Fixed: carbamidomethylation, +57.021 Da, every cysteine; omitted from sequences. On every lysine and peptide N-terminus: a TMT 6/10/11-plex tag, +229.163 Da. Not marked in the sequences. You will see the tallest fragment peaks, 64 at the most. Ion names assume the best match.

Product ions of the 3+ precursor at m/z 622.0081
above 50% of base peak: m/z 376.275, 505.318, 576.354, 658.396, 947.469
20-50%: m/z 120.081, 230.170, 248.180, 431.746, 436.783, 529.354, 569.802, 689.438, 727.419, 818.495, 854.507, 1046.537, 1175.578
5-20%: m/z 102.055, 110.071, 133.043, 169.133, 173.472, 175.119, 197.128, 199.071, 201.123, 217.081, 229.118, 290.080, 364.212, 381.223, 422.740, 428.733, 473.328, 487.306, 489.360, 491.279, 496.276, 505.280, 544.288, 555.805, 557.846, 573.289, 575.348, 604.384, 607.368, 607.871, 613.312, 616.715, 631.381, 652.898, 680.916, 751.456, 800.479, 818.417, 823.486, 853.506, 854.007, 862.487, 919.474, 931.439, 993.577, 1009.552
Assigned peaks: {"y_1": 376.275, "y_2": 505.318, "y_3": 576.354, "y_4": 689.438, "b_3": 529.354, "b_4": 658.396, "b_6": 947.469, "b_7": 1046.537, "b_8": 1175.578, "y_2-H2O": 487.306, "a_6": 919.474, "int. TV": 201.123, "int. VE": 229.118, "int. EC": 290.080, "imm E": 102.055, "imm C(cam)": 133.043, "cleaved tag": 230.170}
Assignment: VTVECEVEIAEK (0.99)
Modified residues: only the fixed ones; Formula: C75[13C]8H140N16[15N]2O27S; Precursor error: -2.2 ppm; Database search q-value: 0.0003; Protein: Heat shock protein 70-like protein (CTHT_0015230, G0S1X9); Position in protein: 571-582; Neutral mass: 1863.002 Da

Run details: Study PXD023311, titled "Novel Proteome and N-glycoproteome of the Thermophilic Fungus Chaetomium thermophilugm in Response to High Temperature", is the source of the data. This one is from Thermochaetoides thermophila. Sample details: strain: CGMCC 3.17990; material: mycelium; medium: CCM medium; time: 3 days growth; temperature: 30, 50 and 55 °C mixed in one TMT set; fraction: 4. Peptides were generated by digestion with trypsin. For these measurements the instrument was Q Exactive Plus and fragmentation was done by HCD.